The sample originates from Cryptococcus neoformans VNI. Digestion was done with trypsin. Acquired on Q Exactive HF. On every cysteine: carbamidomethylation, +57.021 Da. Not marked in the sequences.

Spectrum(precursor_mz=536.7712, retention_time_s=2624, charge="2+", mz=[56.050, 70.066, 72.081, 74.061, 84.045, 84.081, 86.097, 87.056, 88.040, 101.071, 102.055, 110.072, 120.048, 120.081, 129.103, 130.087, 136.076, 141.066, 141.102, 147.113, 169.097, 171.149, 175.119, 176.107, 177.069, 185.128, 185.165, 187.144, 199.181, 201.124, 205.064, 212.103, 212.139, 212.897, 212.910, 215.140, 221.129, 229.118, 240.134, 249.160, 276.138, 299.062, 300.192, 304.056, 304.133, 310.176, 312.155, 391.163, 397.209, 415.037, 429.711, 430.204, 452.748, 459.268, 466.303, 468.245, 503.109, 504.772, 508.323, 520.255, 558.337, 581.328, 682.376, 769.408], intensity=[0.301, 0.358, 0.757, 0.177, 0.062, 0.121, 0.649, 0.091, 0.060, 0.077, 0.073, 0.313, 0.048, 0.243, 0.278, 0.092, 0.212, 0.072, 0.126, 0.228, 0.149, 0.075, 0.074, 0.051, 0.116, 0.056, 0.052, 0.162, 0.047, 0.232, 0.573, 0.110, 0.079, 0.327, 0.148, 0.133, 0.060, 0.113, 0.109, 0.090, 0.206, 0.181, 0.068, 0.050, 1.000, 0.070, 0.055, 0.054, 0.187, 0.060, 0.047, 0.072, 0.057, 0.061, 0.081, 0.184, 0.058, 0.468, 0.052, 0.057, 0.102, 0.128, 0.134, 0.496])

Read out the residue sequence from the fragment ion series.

The precursor's neutral mass is 1071.528 Da, given m/z 536.7712 and charge 2+.

y series | from C-terminus | start H2O + H+ (19.018):
y1 147.113: +128.095 = K
y2 310.176: +163.063 = Y
y3 397.209: +87.033 = S
y4 468.245: +71.036 = A
y5 581.328: +113.083 = L/I
y6 682.376: +101.048 = T
y7 769.408: +87.032 = S
Interval from the last y ion to the full peptide (MH+): 303.13 = a gap that may be M(+15.99) + R (this step gives no order)

The b ladder begins at 1.007 (a proton) and is read from the N-terminus:
b2 205.064: +204.057 = a gap that may be G + M(+15.99) (this step gives no order)
b3 304.133: +99.069 = V
b4 391.163: +87.030 = S

Putting the steps together: <gap 204.057>VSTLASYK. This is not a full sequence. Read L as L or I.

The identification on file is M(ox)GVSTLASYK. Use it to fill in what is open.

204.057 = M(ox)G (calculated 204.057)
Calculated mass 1071.527 Da; observed 1071.528 Da.

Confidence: firm
Peak identities:
* 147.11 = y1
* 310.18 = y2
* 397.21 = y3
* 468.25 = y4
* 581.33 = y5
* 682.38 = y6
* 769.41 = y7
* 205.06 = b2
* 304.13 = b3
* 391.16 = b4
* 129.10 = y1-H2O
* 130.09 = y1-NH3
* 141.07 = b2-CH4SO
* 240.13 = b3-CH4SO
* 120.05 = a1
* 177.07 = a2
* 276.14 = a3
* 504.77 = p-CH4SO++
* 185.13 = internal LA
* 187.14 = internal TL-CO
* 215.14 = internal TL
* 72.08 = imm(V)
* 74.06 = imm(T)
* 84.08 = imm(K-NH3)
* 86.10 = imm(L/I)
* 136.08 = imm(Y)